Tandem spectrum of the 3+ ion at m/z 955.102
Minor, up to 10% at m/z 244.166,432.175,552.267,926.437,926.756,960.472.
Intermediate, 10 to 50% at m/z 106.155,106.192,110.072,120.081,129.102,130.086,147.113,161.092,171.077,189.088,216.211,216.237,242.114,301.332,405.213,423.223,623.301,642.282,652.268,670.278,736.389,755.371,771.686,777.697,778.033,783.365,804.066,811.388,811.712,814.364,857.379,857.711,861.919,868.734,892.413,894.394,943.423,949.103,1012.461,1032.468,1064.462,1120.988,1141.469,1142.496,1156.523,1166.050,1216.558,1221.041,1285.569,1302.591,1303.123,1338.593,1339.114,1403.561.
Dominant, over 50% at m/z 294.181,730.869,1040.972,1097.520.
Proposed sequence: STAGDTHLGGEDFDNRMVSHLAEEFK
Conf.: 99%
Molecular formula: C121H183N35O44S; Residues the ladder does not order: S1-T2, G4-D5, G10-D12, F13-D14, N15-V18, S19-H20
Fragment annotation:
110.07  imm H
120.08  imm F
129.10  y1-H2O
130.09  y1-NH3
147.11  y1
161.09  a2
171.08  b2-H2O
189.09  b2
242.11  b3-H2O
294.18  y2
405.21  y3-H2O
423.22  y3
432.18  b5
552.27  y4
623.30  y5
642.28  a7
652.27  b7-H2O
670.28  b7
730.87  y12++
736.39  y6
755.37  a8
783.37  b8
861.92  y14++
868.73  y23+++
892.41  y24+++
943.42  b18-H2O++
949.10  precursor-H2O+++
960.47  y8
1012.46  y17++
1032.47  y18-NH3++
1040.97  y18++
1064.46  b20++
1097.52  y19++
1120.99  b21++
1141.47  b12
1156.52  b22++
1166.05  y20++
1216.56  y21++
1221.04  b23++
1285.57  b24++
1302.59  y23++
1403.56  b14

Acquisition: The sample analysed here came from Mus musculus. The digesting enzyme was trypsin. Note that the data were acquired on Q Exactive HF with HCD fragmentation.